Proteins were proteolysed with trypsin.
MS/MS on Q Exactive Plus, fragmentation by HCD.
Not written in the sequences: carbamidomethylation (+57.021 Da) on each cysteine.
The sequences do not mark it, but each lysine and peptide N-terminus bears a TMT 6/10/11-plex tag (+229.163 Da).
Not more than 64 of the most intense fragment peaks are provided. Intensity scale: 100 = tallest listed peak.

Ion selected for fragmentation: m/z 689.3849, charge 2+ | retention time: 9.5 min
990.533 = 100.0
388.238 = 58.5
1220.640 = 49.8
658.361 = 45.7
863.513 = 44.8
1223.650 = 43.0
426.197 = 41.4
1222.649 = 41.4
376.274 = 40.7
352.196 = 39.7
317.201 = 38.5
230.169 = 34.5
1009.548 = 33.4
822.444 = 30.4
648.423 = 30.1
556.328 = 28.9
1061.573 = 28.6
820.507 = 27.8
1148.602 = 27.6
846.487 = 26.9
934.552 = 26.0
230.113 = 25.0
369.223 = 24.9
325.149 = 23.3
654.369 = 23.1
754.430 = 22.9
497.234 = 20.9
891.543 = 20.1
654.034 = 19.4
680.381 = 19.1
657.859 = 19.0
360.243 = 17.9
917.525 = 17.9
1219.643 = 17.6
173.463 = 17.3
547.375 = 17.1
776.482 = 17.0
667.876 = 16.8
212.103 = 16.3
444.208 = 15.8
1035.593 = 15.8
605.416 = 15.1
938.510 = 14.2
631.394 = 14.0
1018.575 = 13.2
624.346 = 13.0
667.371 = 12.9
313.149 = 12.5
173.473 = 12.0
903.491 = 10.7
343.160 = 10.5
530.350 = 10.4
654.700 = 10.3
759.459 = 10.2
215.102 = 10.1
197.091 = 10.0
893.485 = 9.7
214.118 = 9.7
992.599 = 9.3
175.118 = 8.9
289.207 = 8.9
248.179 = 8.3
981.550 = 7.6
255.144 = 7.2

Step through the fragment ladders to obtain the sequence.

Precursor neutral mass is 1376.755 Da (m/z 689.3849, charge state 2+).

Here is the y series, read from the C-terminus and starting from water plus a proton (19.018):
y1 175.118: +156.100 = R
y3 369.223: +194.105 = a mass that would fit P + P
y? 624.346: +255.123 = a stretch of undetermined residues
y? 822.444: +198.098 = a gap (could be P + T, in either order)
y? 893.485: +71.041 = A
y? 990.533: +97.048 = P
y? 1061.573: +71.040 = A
Step from the final y ion to the whole peptide (MH+): 316.19 = S with the terminal +229.16

b ladder from the N-terminus, baseline proton = 1.007:
b1 317.201: +316.194 = S with the terminal +229.16
b2 388.238: +71.037 = A
b4 556.328: +168.090 = a gap (could be A + P, in either order)
b6 754.430: +198.102 = a gap (could be P + T, in either order)
b8 938.510: +184.080 = a gap (could be P + S, in either order)
b9 1009.548: +71.038 = A
What remains between the final b ion and the whole peptide (MH+, less water)? 350.20 = a stretch of undetermined residues

Combined: SAPA[198.102][184.080]A[194.105]R. These steps give only the mass of each gap.

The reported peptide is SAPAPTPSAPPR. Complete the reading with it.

198.102 = PT (calculated 198.100)
184.080 = PS (calculated 184.085)
194.105 = PP (calculated 194.106)
The peptide's calculated mass is 1376.762 Da.

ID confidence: 99%
Explained peaks:
y(10) 990.533
b(2) 388.238
y(3)-NH3 352.196
b(1) 317.201
cleaved tag 230.169
b(9) 1009.548
y(8) 822.444
b(4) 556.328
y(11) 1061.573
y(3) 369.223
b(6) 754.430
precursor-H2O^2+ 680.381
a(2) 360.243
b(8) 938.510
y(6) 624.346
y(9) 893.485
y(1) 175.118
a(1) 289.207
a(9) 981.550
y(2)-NH3 255.144